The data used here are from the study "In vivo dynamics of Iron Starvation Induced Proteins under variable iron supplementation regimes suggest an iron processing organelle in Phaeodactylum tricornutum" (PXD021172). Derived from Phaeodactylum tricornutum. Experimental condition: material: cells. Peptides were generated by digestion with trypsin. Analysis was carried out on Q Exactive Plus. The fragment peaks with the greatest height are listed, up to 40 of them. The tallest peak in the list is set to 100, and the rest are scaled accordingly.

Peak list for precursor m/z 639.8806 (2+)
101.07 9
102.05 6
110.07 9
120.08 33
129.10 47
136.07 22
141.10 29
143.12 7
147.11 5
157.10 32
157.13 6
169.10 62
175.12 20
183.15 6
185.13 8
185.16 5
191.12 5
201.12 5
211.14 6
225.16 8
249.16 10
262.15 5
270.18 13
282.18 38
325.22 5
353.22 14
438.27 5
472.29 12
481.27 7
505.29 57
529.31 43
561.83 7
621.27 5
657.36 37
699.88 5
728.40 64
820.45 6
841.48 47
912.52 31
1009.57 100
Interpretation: GVLPALAQGPLSR (99%)
Mods: none; Elemental formula: C57H99N17O16; Monoisotopic mass: 1277.7456 Da; Matched intensity: 84%; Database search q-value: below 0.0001; Protein match: Uncharacterized protein (PTTT1_LOCUS8415, A0A8J9SQ22); Position in protein: 30-42; Protein's organism: Phaeodactylum tricornutum; Measured neutral mass: 1277.747 Da
Annotation: 175.12 y1; 262.15 y2; 472.29 y4; 529.31 y5; 657.36 y6; 728.40 y7; 841.48 y8; 912.52 y9; 1009.57 y10; 505.29 y10²⁺; 561.83 y11²⁺; 157.10 b2; 270.18 b3; 438.27 b5; 129.10 a2; 141.10 PA-CO internal; 157.13 AL-CO internal; 169.10 PA internal; 183.15 LP-CO internal; 185.13 AL internal; 201.12 LS internal; 211.14 LP internal; 282.18 LPA internal; 353.22 PALA internal; 481.27 PALAQ internal; 101.07 imm. Q